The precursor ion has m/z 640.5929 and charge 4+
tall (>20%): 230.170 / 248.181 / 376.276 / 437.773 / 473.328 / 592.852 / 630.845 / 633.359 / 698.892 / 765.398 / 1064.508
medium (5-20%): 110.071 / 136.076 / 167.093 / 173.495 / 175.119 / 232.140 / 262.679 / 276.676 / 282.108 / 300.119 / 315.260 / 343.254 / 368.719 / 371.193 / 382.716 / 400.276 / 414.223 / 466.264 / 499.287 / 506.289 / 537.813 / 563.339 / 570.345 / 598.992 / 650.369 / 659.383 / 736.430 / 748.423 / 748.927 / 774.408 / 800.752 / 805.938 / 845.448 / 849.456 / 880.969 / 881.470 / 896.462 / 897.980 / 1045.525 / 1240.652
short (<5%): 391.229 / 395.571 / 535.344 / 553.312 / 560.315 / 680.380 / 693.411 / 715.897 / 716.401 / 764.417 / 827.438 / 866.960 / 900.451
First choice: [+229.1629]-IGYSDPSDVPDK[+229.1629]H[+57.0215]C[+57.0215]PK[+229.1629]
Certainty: 0.90
Mods: a TMT 6/10/11-plex tag on the N-terminus, a TMT 6/10/11-plex tag on K12, carbamidomethylation on H13, carbamidomethylation on C14 and a TMT 6/10/11-plex tag on K16
Formula: C104[13C]12H182N25[15N]3O34S
Backbone bonds with an ion: 14 of 15
Observed mass: 2558.342 Da
Ion assignments:
ion	m/z
immonium H	110.07
immonium Y	136.08
intact tag	230.17
int(SDP-H2O)	282.11
int(SDP)	300.12
a1	315.26
b1	343.25
y1	376.28
y5(3+)	395.57
b2	400.28
y4(2+)	414.22
y7(3+)	466.26
y2	473.33
y8(3+)	499.29
a3	535.34
b3	563.34
int(PDK[+229.1629])	570.35
y5(2+)	592.85
y11(3+)	598.99
y3	633.36
b4	650.37
y7(2+)	698.89
y8(2+)	748.42
y8(2+)+i	748.93
b5	765.40
y9(2+)	805.94
y4	827.44
y10(2+)	849.46
b12(2+)	866.96
y11(2+)	897.98
b8	1064.51

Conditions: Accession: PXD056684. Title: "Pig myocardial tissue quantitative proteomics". The sample analysed here came from Sus scrofa domesticus. Sample details: strain: Large White; material: myocardial tissue. Peptides were produced with trypsin as the protease. Spectra from Orbitrap Fusion, fragmentation method HCD.